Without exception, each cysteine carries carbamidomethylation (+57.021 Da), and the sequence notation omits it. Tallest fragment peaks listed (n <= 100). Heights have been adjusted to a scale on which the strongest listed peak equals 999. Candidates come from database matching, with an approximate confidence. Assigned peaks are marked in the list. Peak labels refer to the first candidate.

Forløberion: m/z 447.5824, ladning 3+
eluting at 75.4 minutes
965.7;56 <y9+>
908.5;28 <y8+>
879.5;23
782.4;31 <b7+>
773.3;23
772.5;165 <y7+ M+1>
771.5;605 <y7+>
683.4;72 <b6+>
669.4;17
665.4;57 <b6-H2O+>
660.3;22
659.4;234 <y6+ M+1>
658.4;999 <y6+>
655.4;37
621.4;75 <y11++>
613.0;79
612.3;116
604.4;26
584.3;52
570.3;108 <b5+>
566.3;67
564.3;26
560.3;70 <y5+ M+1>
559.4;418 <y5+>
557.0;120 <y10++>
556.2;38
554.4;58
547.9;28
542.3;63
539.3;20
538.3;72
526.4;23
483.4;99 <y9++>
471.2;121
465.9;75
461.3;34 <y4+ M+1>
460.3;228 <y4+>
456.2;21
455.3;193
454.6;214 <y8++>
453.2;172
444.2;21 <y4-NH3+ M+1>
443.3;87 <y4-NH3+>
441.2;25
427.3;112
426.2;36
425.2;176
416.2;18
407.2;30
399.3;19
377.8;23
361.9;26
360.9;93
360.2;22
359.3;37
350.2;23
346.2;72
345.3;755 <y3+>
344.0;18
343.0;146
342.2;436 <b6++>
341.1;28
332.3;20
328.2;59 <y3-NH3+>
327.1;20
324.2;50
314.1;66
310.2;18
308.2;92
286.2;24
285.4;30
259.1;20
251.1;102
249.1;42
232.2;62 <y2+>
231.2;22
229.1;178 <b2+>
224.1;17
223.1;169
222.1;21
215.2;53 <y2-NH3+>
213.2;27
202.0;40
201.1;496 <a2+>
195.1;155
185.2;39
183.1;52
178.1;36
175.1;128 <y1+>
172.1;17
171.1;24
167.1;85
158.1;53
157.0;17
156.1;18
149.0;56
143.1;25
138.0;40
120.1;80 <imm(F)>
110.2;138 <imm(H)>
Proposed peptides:
1. VEFGHIVVDLGR: secure
PTMs: none
Formula: C61H97N17O17
Error: +0.4 ppm
Share of listed intensity explained: 62%
Bond coverage: 11 of 11
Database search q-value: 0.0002
Residues whose order the peaks leave open: none

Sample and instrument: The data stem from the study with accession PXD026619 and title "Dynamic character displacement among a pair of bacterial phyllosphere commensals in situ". The study's record names Rhizobium sp. Leaf68 and Sphingomonas sp. Leaf257. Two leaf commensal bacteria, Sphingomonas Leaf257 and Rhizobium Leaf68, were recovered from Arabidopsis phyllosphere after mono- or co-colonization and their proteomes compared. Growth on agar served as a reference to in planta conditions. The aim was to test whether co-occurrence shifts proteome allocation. Cell pellets lysed in urea with sonication, reduced, alkylated, trypsin digested, C18 desalted; analysed by nanoUPLC on Orbitrap Fusion Tribrid, 3% ACN/0.1% FA resolubilization. Cleaved with trypsin. The measurements used Orbitrap Fusion as the mass spectrometer and HCD for fragmentation. Fragment m/z values are accurate only to about 0.5.